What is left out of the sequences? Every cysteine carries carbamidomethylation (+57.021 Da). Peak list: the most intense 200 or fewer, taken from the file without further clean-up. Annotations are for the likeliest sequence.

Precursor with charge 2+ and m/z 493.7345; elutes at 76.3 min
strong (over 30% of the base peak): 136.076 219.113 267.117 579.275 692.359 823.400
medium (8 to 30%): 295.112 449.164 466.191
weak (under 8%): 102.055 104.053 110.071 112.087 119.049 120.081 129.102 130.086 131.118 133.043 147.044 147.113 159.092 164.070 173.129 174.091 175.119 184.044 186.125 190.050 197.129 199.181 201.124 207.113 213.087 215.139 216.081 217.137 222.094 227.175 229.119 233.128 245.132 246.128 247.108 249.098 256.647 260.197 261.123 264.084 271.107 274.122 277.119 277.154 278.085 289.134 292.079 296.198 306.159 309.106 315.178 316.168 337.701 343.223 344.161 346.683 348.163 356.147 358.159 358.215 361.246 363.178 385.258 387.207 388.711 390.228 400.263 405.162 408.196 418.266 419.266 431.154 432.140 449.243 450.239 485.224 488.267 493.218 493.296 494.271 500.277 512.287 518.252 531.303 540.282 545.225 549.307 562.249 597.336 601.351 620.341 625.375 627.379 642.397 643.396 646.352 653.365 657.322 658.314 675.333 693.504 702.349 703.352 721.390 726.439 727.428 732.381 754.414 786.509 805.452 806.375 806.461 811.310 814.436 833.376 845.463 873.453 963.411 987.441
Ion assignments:
175.12	y1
306.16	y2
466.19	y3
579.28	y4
692.36	y5
346.68	y5++
823.40	y6
295.11	b2
408.20	b3
289.13	y2-NH3
449.16	y3-NH3
562.25	y4-NH3
675.33	y5-NH3
806.38	y6-NH3
267.12	a2
485.22	precursor-NH3++
199.18	int. LL-CO
217.14	int. ML-CO
227.18	int. LL
245.13	int. ML
246.13	int. LC-CO
264.08	int. CM-CO
274.12	int. LC
292.08	int. CM
358.22	int. MLL
387.21	int. LLC
405.16	int. LCM
104.05	imm M
112.09	imm R-NH3
133.04	imm C(cam)
136.08	imm Y
Possible sequences:
1. YMLLCMR, 99%
Mods: only the fixed ones
Monoisotopic mass: 985.4548 Da
Intensity explained: 71%
Cleavages seen: 6 of 6
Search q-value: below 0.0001
Protein: DJ-1/PfpI domain-containing protein (g.25156, A0A1B6FG62)
Protein positions: 145-151
Precursor neutral mass: 985.454 Da

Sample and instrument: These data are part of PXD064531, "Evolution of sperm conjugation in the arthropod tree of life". Conditions of this sample: organism: Cuerna striata; material: spermatostyles (pooled from several males); extract: SDS-PAGE gel slice, in-gel tryptic digest; fraction: gel slice 2. Peptides were produced with trypsin as the protease. Instrument used: Orbitrap Fusion Lumos.